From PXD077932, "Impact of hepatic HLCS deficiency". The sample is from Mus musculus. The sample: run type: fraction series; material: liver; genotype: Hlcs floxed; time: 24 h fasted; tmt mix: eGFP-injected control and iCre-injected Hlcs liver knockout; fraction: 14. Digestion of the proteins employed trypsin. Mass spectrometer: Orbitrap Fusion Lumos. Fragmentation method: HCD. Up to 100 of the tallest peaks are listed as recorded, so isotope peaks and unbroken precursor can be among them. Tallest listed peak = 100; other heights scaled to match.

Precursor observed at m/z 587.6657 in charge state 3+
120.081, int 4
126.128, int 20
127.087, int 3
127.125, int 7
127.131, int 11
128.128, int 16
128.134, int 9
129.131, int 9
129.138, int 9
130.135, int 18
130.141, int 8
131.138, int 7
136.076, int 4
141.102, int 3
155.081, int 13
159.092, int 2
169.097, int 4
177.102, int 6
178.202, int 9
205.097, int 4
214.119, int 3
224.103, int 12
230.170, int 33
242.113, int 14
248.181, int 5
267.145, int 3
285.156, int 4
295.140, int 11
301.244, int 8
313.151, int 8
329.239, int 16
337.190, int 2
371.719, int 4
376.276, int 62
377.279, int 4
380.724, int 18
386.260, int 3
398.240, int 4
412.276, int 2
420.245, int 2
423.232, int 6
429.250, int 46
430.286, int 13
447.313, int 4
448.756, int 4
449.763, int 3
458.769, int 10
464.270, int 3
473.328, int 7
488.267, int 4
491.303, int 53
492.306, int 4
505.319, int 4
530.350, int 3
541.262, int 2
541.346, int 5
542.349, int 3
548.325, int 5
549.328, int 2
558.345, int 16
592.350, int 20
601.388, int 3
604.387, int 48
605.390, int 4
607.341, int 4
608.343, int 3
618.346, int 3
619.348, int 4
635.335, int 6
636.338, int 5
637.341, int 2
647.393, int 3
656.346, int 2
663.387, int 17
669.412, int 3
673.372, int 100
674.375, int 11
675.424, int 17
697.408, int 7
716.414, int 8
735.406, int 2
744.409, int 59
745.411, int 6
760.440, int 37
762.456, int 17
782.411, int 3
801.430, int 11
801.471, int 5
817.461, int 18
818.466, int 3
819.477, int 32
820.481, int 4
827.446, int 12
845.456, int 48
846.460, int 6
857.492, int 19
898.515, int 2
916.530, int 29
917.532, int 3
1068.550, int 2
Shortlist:
- [TMT6plex]-VTQDATPGSALDK[TMT6plex] (confidence 0.99)
Formula: C70[13C]8H131N17[15N]2O26
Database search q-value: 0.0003
Protein: Hydroxymethylglutaryl-CoA synthase, cytoplasmic (Hmgcs1, Q8JZK9)
Position in protein: 388-400
Species: Mus musculus
Neutral mass: 1759.975 Da
Order not shown by the fragments: none
Ion assignments: 376.276 y1, 491.303 y2, 604.387 y3, 675.424 y4, 762.456 y5, 819.477 y6, 916.530 y7, 458.769 y7^2+, 329.239 b1, 430.286 b2, 558.345 b3, 673.372 b4, 744.409 b5, 845.456 b6, 801.471 y6-H2O, 898.515 y7-H2O, 412.276 b2-H2O, 656.346 b4-NH3, 827.446 b6-H2O, 1068.550 b9-H2O, 301.244 a1, 530.350 a3, 716.414 a5, 817.461 a6, 127.087 int(PG-CO), 155.081 int(PG), 224.103 int(PGS-H2O), 242.113 int(PGS), 313.151 int(PGSA), 541.262 int(PGSALD), 230.170 cleaved tag, 126.128 reporter, 127.125 reporter, 127.131 reporter, 128.128 reporter, 128.134 reporter, 129.131 reporter, 129.138 reporter, 130.135 reporter, 130.141 reporter, 131.138 reporter, 377.279 y1 iso1, 492.306 y2 iso1, 605.390 y3 iso1, 674.375 b4 iso1, 745.411 b5 iso1, 818.466 a6 iso1, 820.481 y6 iso1, 846.460 b6 iso1, 917.532 y7 iso1